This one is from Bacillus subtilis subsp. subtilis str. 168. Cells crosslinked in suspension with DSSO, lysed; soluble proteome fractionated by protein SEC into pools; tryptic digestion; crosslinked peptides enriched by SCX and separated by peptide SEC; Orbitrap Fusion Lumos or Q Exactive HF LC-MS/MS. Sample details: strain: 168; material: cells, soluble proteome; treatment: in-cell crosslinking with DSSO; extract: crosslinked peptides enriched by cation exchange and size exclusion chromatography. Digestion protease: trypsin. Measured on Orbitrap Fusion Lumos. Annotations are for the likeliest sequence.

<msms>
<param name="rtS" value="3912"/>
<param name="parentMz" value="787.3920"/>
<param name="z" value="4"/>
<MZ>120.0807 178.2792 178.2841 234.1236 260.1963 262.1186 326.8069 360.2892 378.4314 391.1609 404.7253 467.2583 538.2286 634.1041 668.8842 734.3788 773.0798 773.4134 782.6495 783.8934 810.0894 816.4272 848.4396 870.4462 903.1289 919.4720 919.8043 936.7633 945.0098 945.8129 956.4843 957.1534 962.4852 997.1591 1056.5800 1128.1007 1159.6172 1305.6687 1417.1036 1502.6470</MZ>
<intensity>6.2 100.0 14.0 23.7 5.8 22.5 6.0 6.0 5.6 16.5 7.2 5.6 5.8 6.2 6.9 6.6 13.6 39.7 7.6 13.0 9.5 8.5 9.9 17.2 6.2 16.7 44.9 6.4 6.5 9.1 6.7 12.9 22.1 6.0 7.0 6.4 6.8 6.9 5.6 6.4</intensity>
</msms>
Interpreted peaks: immonium F (120.0807), a2 (234.1236), y2 (260.1963), b2 (262.1186), b3 (391.1609), b4 (538.2286), y22+++ (773.0798), y24+++ (870.4462), y25+++ (919.4720), y25+++ 13C (919.8043), y18++ (945.0098), y26+++ (962.4852)
Possible peptides:
1. NFEFYEPMTVHESSLSPSVHAILAAELK [0.60]
Precursor neutral mass: 3145.539 Da